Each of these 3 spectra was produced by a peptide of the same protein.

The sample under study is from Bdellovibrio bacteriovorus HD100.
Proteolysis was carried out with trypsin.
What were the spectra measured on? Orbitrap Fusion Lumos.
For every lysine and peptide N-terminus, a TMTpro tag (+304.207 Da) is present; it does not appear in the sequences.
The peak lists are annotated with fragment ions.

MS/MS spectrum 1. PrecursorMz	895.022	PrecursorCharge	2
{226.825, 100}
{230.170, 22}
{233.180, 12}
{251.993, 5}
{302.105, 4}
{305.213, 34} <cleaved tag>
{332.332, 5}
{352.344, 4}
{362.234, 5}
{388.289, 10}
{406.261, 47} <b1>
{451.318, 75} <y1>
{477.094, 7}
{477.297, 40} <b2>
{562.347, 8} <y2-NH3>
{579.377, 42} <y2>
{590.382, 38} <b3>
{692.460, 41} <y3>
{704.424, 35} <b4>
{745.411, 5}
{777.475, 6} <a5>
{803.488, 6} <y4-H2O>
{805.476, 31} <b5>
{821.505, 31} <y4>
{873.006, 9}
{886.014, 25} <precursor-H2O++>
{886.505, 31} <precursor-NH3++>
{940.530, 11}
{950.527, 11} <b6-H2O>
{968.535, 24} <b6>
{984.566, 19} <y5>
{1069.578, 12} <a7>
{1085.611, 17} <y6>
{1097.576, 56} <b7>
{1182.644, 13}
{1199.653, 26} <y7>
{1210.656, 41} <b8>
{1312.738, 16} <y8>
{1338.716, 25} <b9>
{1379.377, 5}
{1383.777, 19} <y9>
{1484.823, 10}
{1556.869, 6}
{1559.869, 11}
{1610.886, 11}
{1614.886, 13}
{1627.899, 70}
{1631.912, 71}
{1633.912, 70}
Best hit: TALNTYELQK
Estimated probability: 0.99

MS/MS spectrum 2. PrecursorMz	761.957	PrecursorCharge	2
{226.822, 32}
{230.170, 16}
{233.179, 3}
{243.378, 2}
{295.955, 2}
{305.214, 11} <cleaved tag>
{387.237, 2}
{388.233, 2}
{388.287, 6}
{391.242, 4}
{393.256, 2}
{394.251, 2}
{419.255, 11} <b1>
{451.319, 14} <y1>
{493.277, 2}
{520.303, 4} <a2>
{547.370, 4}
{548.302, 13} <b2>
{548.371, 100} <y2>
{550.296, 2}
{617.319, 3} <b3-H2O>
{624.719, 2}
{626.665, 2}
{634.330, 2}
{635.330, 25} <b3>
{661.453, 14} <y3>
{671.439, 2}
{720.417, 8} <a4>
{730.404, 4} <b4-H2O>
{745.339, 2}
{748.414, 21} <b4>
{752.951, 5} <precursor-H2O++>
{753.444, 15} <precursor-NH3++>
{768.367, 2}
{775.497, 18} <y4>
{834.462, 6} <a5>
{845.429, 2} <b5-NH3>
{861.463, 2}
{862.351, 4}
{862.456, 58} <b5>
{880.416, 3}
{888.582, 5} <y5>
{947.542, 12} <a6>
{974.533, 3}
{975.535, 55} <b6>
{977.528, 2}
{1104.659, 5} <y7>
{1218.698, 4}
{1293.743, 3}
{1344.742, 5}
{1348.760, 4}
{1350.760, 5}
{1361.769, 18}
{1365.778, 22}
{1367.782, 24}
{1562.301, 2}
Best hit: NESINLPK
Estimated probability: 0.99

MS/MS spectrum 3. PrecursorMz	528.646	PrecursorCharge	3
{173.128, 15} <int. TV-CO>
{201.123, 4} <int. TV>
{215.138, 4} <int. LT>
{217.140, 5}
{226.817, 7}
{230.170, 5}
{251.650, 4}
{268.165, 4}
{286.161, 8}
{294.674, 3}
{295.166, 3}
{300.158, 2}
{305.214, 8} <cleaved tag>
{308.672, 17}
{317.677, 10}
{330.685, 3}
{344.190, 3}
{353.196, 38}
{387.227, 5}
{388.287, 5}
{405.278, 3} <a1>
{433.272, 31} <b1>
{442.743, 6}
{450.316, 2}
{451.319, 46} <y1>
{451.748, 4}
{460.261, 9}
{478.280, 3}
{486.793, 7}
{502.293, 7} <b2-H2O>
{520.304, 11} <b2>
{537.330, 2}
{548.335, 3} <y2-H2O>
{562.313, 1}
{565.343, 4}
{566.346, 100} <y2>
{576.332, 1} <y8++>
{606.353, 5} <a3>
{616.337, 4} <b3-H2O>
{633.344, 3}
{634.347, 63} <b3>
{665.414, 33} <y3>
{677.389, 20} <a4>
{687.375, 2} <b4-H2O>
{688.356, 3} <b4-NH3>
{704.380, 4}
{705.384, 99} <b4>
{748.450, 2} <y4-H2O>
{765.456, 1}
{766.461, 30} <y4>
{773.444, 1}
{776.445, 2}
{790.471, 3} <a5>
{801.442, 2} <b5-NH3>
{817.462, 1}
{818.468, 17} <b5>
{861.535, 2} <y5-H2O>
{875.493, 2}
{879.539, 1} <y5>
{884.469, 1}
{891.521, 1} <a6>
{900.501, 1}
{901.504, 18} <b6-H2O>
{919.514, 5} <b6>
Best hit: QSNALTVDK
Estimated probability: 0.99

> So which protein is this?
Uncharacterized protein (Bd2212, Q6ML11).

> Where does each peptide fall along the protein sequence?
NESINLPK (179-186), QSNALTVDK (426-434), TALNTYELQK (645-654).

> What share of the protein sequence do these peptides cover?
Coverage: 27 of 995 residues, 3%.